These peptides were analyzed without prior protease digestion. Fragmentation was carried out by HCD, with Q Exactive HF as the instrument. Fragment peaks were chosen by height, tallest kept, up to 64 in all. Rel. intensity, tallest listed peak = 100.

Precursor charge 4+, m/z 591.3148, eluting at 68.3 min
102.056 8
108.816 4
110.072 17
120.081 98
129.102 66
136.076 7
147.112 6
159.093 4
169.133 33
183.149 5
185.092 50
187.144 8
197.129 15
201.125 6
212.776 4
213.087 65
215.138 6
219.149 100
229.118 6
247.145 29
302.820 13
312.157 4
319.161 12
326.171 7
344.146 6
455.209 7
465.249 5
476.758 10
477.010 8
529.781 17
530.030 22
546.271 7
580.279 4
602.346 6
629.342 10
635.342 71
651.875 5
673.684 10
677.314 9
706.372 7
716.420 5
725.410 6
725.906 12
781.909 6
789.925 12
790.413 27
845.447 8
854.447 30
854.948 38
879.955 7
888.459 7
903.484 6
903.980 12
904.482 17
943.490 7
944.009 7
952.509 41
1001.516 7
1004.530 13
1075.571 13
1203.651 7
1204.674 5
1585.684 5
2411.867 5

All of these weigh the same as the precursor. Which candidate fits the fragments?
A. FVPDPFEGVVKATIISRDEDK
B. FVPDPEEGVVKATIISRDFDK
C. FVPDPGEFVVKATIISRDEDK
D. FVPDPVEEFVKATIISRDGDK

Result: D, FVPDPVEEFVKATIISRDGDK.

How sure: almost certain
Matched peaks:
- Imm-E, 102.056
- Imm-F, 120.081
- y1-H2O, 129.102
- y1, 147.112
- internal VP-CO, 169.133
- internal PD-CO, 185.092
- internal TI-CO, 187.144
- internal VP, 197.129
- internal IS, 201.125
- internal PD, 213.087
- internal TI, 215.138
- a2, 219.149
- internal VE, 229.118
- b2, 247.145
- internal VPD, 312.157
- y3, 319.161
- internal PVE, 326.171
- y10-NH3++, 529.781
- y11++, 602.346
- y17+++, 635.342
- y12++, 651.875
- y18+++, 673.684
- y6, 677.314
- y13++, 725.410
- y14++, 789.925
- y7, 790.413
- y15-H2O++, 845.447
- y15++, 854.447
- y15++ M+1, 854.948
- y8, 903.484
- y16++, 903.980
- y16++ M+1, 904.482
- y17-H2O++, 943.490
- y17-NH3++, 944.009
- y17++, 952.509
- y18-NH3++, 1001.516
- y9, 1004.530
- y10, 1075.571
- y11, 1203.651